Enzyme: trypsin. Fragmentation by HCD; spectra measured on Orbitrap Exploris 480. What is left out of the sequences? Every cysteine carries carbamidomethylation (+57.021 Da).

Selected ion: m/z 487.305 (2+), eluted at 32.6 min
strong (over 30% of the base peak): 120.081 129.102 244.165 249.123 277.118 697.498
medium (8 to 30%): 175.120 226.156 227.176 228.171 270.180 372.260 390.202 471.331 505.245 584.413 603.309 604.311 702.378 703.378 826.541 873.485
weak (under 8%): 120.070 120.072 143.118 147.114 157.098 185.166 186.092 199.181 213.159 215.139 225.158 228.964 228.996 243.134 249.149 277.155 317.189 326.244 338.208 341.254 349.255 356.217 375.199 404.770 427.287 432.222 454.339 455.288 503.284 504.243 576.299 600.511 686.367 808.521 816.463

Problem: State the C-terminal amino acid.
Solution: That is lysine (K).

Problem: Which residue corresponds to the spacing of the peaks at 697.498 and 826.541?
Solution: Measured gap 129.043 versus residue mass 129.043: a match to glutamate (E).

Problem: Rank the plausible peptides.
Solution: FEILVKPK
Reliability: strong

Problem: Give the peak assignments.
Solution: 147.11 [y(1)], 244.17 [y(2)], 372.26 [y(3)], 471.33 [y(4)], 584.41 [y(5)], 697.50 [y(6)], 349.26 [y(6)++], 826.54 [y(7)], 277.12 [b(2)], 390.20 [b(3)], 503.28 [b(4)], 129.10 [y(1)-H2O], 226.16 [y(2)-H2O], 808.52 [y(7)-H2O], 404.77 [y(7)-H2O++], 249.12 [a(2)], 185.17 [int LV-CO], 199.18 [int IL-CO], 213.16 [int LV], 215.14 [int EI-CO], 227.18 [int IL], 228.17 [int VK], 243.13 [int EI], 326.24 [int ILV], 338.21 [int EIL-H2O], 341.25 [int LVK], 356.22 [int EIL], 454.34 [int ILVK], 455.29 [int EILV], 120.08 [imm F]

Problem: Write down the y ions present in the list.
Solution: y1, y2, y3, y4, y5, y6 and y7.